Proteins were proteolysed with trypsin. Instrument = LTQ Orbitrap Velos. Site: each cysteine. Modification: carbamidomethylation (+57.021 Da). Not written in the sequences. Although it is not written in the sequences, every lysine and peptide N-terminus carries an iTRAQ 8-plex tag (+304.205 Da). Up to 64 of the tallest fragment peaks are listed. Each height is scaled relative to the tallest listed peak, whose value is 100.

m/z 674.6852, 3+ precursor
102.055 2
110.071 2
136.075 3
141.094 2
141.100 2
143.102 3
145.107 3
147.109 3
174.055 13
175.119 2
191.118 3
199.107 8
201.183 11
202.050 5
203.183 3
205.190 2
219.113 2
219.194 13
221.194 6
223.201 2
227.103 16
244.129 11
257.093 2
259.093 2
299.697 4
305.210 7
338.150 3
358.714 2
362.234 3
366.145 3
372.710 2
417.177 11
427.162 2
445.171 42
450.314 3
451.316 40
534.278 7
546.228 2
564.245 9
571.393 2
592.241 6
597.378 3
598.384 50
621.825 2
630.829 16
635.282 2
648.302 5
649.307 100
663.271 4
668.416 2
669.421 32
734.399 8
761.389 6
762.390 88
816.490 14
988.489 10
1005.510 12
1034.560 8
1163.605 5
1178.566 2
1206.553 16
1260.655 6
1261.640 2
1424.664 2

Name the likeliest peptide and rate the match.
GGDDIPEW(diox)FAFK
Posterior probability: 90%

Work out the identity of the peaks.
102.055 = immonium E, 191.118 = FA-28 internal, 199.107 = PE-28 internal, 219.113 = FA internal, 227.103 = PE internal, 299.697 = y2^2, 305.210 = intact tag, 338.150 = W(diox)F-28 internal, 362.234 = b1, 366.145 = W(diox)F internal, 427.162 = PEW(diox)-18 internal, 445.171 = PEW(diox) internal, 451.316 = y1, 534.278 = b3, 592.241 = PEW(diox)F internal, 598.384 = y2, 621.825 = y7-18^2, 630.829 = y7^2, 649.307 = b4, 663.271 = PEW(diox)FA internal, 669.421 = y3, 734.399 = a5, 762.390 = b5, 816.490 = y4, 988.489 = b7, 1034.560 = y5, 1163.605 = y6, 1178.566 = a8, 1206.553 = b8, 1260.655 = y7, 1424.664 = b10

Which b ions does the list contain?
b1, b3, b4, b5, b7, b8 and b10.

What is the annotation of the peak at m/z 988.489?
You are looking at b7 at m/z 988.489, which corresponds to the first 7 residues (GGDDIPE), charge 1+.

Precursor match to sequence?
The calculated m/z equals 674.6858; accordingly, the error equals -0.9 ppm.